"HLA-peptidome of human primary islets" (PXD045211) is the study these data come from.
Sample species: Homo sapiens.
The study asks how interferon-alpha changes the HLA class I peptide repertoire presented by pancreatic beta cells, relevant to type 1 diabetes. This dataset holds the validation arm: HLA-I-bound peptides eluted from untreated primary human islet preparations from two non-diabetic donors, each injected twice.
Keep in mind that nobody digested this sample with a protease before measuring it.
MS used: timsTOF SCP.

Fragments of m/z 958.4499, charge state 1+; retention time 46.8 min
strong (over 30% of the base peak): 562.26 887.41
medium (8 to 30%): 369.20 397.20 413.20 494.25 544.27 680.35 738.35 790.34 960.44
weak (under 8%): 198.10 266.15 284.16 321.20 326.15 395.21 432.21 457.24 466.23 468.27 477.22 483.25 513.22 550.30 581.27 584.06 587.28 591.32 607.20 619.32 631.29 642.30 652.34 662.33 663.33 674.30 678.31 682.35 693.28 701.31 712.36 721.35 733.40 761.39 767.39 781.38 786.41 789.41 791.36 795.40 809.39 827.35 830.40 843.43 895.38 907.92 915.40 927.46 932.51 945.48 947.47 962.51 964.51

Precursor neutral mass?
In daltons, 957.443, from (m/z − 1.00728) × 1.

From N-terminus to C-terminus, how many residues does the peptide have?
Residues: 9.

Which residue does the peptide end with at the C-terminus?
Methionine, i.e. M.

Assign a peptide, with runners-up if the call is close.
APPMPSVEM
Certainty: 0.99

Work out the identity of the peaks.
266.15 b3, 284.16 PSV internal, 326.15 PPM internal, 369.20 a4, 397.20 b4, 413.20 PSVE internal, 494.25 b5, 562.26 y5, 581.27 b6, 652.34 a7, 662.33 b7-H2O, 680.35 b7, 790.34 y7, 791.36 y7 isotope, 809.39 b8, 887.41 y8

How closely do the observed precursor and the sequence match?
Computed m/z 958.4373, giving +13.2 ppm error.

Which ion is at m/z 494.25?
m/z 494.25 corresponds to b5, i.e. the first 5 residues (APPMP), charge 1+.